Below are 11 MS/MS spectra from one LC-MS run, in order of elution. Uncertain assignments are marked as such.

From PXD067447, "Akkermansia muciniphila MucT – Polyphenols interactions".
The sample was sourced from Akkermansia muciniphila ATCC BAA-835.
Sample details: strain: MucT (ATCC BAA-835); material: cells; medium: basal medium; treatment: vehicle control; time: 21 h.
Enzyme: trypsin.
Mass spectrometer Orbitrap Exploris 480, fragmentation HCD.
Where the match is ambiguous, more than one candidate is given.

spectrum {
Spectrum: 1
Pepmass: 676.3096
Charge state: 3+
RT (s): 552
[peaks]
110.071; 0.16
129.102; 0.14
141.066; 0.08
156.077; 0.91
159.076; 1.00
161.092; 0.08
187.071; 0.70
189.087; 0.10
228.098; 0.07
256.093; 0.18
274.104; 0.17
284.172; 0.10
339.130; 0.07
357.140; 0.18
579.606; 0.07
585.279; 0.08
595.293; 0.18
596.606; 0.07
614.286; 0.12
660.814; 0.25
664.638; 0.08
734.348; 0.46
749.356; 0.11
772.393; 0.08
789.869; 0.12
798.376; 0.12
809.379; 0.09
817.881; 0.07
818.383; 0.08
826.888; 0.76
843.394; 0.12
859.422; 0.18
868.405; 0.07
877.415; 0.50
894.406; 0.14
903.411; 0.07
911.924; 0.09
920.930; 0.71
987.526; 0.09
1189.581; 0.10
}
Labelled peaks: 156.077 y1, 284.172 y2, 772.393 y7, 859.422 y8, 987.526 y9, 1189.581 y11, 595.293 y11²⁺, 660.814 y12²⁺, 734.348 y13²⁺, 798.376 y14²⁺, 826.888 y15²⁺, 877.415 y16²⁺, 585.279 y16³⁺, 920.930 y17²⁺, 614.286 y17³⁺, 187.071 b2, 274.104 b3, 789.869 y14-NH3²⁺, 817.881 y15-H2O²⁺, 868.405 y16-H2O²⁺, 911.924 y17-H2O²⁺, 256.093 b3-H2O, 357.140 b4-H2O, 159.076 a2, 161.092 internal-ST-CO, 189.087 internal-ST, 110.071 H immonium, 818.383 y15-H2O²⁺ isotope
Hits:
- DASTGQFMSDKSSGSKEKH | 99%
Residues the ladder does not order: D1-A2, S9-D10, S13-E17

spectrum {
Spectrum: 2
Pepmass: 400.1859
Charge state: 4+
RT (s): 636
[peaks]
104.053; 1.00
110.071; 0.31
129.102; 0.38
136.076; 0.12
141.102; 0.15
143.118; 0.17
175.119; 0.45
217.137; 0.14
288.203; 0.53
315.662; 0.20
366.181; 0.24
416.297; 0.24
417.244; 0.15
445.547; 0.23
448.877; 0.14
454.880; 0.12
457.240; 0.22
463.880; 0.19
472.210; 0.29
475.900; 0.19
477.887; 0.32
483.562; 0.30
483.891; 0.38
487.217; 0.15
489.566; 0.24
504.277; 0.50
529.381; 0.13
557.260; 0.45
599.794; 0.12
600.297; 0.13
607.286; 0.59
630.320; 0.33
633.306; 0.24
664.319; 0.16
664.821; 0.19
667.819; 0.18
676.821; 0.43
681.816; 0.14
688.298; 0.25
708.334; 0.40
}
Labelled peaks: 175.119 y1, 288.203 y2, 417.244 y3, 504.277 y4, 607.286 y5, 708.334 y6, 633.306 y10²⁺, 676.821 y11²⁺, 489.566 y12³⁺, 667.819 y11-H2O²⁺, 487.217 b8-H2O²⁺, 104.053 M immonium, 110.071 H immonium, 136.076 Y immonium
Hits:
- MNSYRTHTCSELR | 99%
Residues the ladder does not order: Y4-H7

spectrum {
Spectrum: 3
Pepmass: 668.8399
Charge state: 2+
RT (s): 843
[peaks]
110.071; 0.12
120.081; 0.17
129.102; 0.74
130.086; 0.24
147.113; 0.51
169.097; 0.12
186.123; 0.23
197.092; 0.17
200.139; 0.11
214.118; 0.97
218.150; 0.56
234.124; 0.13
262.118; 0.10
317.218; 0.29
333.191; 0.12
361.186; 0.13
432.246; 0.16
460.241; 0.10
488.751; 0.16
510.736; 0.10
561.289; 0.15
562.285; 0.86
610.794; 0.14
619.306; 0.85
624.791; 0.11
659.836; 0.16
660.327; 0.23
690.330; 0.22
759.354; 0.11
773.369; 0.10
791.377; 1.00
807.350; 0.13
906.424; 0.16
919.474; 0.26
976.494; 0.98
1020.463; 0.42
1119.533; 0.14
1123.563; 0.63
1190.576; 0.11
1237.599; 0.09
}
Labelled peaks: 147.113 y1, 218.150 y2, 317.218 y3, 432.246 y4, 561.289 y5, 690.330 y6, 791.377 y7, 919.474 y8, 460.241 y8²⁺, 976.494 y9, 488.751 y9²⁺, 1123.563 y10, 562.285 y10²⁺, 1237.599 y11, 619.306 y11²⁺, 214.118 b2, 361.186 b3, 1020.463 b9, 510.736 b9²⁺, 1119.533 b10, 1190.576 b11, 129.102 y1-H2O, 130.086 y1-NH3, 200.139 y2-H2O, 773.369 y7-H2O, 610.794 y11-NH3²⁺, 197.092 b2-NH3, 186.123 a2, 333.191 a3, 659.836 p-H2O²⁺, 660.327 p-NH3²⁺, 234.124 internal-NF-CO, 262.118 internal-NF, 120.081 F immonium
Hits:
- VNFGKTEEDVAK | 99%
Residues the ladder does not order: none

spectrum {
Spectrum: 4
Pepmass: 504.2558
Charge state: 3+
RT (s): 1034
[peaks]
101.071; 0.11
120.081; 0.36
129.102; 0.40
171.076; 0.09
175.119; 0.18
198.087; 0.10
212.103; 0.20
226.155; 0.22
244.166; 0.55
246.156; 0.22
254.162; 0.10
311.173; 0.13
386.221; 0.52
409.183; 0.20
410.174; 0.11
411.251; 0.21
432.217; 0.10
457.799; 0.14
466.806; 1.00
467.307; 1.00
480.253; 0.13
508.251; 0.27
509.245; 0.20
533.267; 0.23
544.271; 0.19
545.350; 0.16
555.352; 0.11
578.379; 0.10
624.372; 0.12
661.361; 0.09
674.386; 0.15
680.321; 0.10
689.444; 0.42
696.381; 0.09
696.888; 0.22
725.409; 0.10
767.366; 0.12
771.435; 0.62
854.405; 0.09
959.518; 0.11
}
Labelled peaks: 175.119 y1, 246.156 y2, 432.217 y4, 533.267 y5, 767.366 y7, 854.405 y8, 544.271 b5, 101.071 Q immonium, 120.081 F immonium
Hits:
- KASEQISSFTADAR | 90%
Residues the ladder does not order: K1-Q5, S8-F9, A11-D12

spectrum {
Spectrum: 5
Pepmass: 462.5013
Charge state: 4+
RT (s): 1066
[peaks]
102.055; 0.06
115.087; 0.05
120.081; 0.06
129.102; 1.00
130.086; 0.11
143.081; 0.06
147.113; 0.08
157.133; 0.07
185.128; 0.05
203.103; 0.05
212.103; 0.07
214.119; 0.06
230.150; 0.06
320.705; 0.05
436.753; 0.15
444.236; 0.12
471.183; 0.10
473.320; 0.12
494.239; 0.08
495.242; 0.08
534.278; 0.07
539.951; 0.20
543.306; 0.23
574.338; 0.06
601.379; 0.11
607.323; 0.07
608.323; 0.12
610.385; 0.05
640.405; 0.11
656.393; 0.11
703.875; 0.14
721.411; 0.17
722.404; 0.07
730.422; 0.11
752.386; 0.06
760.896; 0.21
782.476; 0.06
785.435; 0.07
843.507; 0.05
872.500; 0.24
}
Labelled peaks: 147.113 y1, 872.500 y7, 436.753 y7²⁺, 574.338 y9²⁺, 703.875 y12²⁺, 760.896 y13²⁺, 539.951 y14³⁺, 230.150 b2, 129.102 y1-H2O, 130.086 y1-NH3, 752.386 y13-NH3²⁺, 471.183 internal-PNSGD, 120.081 F immonium
Hits:
- TKPNSGDFKPDRFPLK | 90%
Residues the ladder does not order: T1-K2, S5-D7, F8-K9, P10-L15
Likely interfering peptide: RACIVLEQGLKR, charge 3, m/z 462.61; its peaks: 444.236 b4, 473.320 y4, 543.306 b5, 601.379 y5, 656.393 b6, 730.422 y6, 785.435 b7, 843.507 y7

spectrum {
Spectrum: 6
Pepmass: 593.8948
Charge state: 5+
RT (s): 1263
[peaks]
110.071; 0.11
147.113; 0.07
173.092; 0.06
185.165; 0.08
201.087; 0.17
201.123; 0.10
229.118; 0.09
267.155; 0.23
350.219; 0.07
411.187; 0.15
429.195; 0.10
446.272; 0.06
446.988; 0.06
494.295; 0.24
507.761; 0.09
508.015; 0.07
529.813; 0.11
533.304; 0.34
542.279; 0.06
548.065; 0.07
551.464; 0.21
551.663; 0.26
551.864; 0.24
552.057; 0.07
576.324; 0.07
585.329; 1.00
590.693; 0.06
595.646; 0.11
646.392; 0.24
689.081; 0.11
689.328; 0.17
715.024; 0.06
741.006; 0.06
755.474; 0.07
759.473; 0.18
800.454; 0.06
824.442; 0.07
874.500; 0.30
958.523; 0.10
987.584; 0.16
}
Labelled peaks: 147.113 y1, 533.304 y4, 267.155 y4²⁺, 824.442 y15²⁺, 595.646 y16³⁺, 715.024 y19³⁺, 551.464 y25⁵⁺, 350.219 b3, 185.165 a2, 110.071 H immonium, 551.663 y25⁵⁺ isotope, 551.864 y25⁵⁺ 2nd isotope
Hits:
- VIHEGTDADGWHTLTVRAEAGTDTREK | 60%
Likely interfering peptide: EALDLLSGNKK, charge 2, m/z 594.34; its peaks: 201.087 b2, 429.195 b4, 446.272 y4, 542.279 b5, 646.392 y6, 759.473 y7, 874.500 y8, 987.584 y9

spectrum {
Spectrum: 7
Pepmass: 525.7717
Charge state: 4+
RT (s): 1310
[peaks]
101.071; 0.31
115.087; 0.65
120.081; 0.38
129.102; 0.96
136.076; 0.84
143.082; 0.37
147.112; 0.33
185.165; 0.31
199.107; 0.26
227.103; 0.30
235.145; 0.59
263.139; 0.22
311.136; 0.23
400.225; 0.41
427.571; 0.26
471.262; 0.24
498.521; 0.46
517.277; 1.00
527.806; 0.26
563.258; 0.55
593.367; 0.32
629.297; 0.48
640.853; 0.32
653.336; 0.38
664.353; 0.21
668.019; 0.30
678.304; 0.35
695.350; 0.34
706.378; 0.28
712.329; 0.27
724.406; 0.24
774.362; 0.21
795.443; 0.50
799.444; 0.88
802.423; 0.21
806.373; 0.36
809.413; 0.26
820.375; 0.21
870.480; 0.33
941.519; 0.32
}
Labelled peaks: 147.112 y1, 799.444 y7, 400.225 y7²⁺, 870.480 y8, 941.519 y9, 471.262 y9²⁺, 527.806 y10²⁺, 640.853 y12²⁺, 427.571 y12³⁺, 653.336 y17³⁺, 143.082 b2, 820.375 b7, 129.102 y1-H2O, 115.087 a2, 101.071 Q immonium, 120.081 F immonium
Hits:
- AAFDRMQPELAAPVRDGQK | 90%
Residues the ladder does not order: F3-Q7, P8-E9, P13-Q18

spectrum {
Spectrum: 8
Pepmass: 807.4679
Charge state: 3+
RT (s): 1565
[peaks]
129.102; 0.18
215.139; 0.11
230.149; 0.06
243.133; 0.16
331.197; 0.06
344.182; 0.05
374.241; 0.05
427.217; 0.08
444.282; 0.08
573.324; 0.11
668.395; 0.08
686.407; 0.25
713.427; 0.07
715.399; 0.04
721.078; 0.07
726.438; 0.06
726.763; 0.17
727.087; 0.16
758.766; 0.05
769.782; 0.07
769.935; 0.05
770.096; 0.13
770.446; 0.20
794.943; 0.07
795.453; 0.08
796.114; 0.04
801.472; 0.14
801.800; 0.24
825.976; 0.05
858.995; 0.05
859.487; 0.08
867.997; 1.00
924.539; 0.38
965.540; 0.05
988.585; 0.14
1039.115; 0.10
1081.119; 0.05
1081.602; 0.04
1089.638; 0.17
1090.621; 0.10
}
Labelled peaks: 374.241 y3, 713.427 y7, 770.446 y8, 726.438 y14²⁺, 867.997 y17²⁺, 924.539 y18²⁺, 988.585 y19²⁺, 1039.115 y20²⁺, 1089.638 y21²⁺, 726.763 y21³⁺, 243.133 b2, 344.182 b3, 573.324 b5, 686.407 b6, 825.976 b15²⁺, 129.102 y1-H2O, 858.995 y17-H2O²⁺, 859.487 y17-NH3²⁺, 427.217 b4-H2O, 668.395 b6-H2O, 215.139 a2, 801.472 p-H2O³⁺, 801.800 p-NH3³⁺, 230.149 internal-TK, 331.197 internal-TTK, 444.282 internal-TTKI
Hits:
- IETTKIPADRIGELIGPGGKNIK | 90%
Residues the ladder does not order: I1-E2, P7-D9, R10-I15, P17-K20, N21-K23

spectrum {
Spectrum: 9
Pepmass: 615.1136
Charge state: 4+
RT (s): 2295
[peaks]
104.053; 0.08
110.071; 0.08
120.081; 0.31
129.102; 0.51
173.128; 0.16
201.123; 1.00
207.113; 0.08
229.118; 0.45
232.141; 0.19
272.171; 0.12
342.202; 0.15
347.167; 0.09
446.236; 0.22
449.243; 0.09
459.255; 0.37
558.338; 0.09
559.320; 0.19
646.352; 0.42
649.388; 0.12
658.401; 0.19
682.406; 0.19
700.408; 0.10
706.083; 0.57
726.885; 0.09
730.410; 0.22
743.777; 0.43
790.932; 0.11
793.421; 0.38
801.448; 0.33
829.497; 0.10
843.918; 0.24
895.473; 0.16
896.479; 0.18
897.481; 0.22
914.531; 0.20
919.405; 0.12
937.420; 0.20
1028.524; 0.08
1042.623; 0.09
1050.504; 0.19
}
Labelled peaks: 459.255 y4, 730.410 y7, 801.448 y8, 914.531 y9, 1042.623 y10, 649.388 y18³⁺, 682.406 y19³⁺, 706.083 y20³⁺, 743.777 y21³⁺, 229.118 b2, 342.202 b3, 129.102 y1-H2O, 201.123 a2, 110.071 H immonium
Hits:
- DLLAVLRLHNAAQKLASALPSQK | 90%
Residues the ladder does not order: D1-L2, L6-Q13, S17-L19, P20-K23
Likely interfering peptide: GVGMGRDYTIFSLVDGR, charge 3, m/z 614.98; its peaks: 232.141 y2, 347.167 y3, 446.236 y4, 559.320 y5, 646.352 y6, 793.421 y7, 937.420 b9, 1050.504 b10

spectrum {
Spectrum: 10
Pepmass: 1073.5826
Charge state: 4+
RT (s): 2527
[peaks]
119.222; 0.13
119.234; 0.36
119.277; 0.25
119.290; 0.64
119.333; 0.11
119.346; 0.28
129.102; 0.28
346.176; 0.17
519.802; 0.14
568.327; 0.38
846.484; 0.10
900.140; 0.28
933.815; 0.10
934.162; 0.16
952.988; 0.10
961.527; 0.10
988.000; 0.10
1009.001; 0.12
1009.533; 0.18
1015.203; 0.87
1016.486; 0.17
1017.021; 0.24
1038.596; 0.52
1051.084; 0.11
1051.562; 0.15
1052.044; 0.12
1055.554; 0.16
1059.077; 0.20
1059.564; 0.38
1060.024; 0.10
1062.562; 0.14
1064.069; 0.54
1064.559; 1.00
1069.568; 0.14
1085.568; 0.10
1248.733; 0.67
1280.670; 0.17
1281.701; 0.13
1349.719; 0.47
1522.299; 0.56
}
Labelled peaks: 846.484 y7, 961.527 y8, 1062.562 y9, 988.000 y17²⁺, 1052.044 y18²⁺, 1349.719 y24²⁺, 900.140 y24³⁺, 933.815 y25³⁺, 1522.299 y27²⁺, 1015.203 y27³⁺, 1038.596 b10, 519.802 b10²⁺, 568.327 b11²⁺, 1248.733 b12, 1059.564 b20²⁺, 1051.084 b20-NH3²⁺, 346.176 internal-PFT
Hits:
- LRPVTVTVGDPIPFTPAELNAKGKDAYQHLTDKIMDAIR | 90%
Residues the ladder does not order: L1-D10, P13-F14, P16-N20, G23-L30, K33-R39

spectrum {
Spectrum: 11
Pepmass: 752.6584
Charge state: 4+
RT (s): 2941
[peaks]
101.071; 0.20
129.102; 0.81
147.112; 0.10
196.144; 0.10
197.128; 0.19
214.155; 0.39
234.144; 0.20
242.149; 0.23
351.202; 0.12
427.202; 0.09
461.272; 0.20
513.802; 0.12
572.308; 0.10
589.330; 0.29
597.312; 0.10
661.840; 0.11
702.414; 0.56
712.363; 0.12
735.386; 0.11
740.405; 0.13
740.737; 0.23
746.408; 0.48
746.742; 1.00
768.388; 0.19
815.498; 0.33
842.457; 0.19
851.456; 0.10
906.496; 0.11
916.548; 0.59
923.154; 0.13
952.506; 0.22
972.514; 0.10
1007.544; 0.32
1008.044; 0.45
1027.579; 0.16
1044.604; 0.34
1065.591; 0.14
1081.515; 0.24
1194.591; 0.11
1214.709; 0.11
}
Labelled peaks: 147.112 y1, 851.456 y8, 952.506 y9, 1065.591 y10, 735.386 b13²⁺, 129.102 y1-H2O
Hits:
- LKDLGDVYHDISLVSSSLLTDSKFGGLK | 60%
Likely interfering peptide: QLAMKPGWEGLQTLLQNISK, charge 3, m/z 752.41; its peaks: 234.144 y2, 242.149 b2, 461.272 y4, 589.330 y5, 702.414 y6, 815.498 y7, 916.548 y8, 1044.604 y9, 1214.709 y11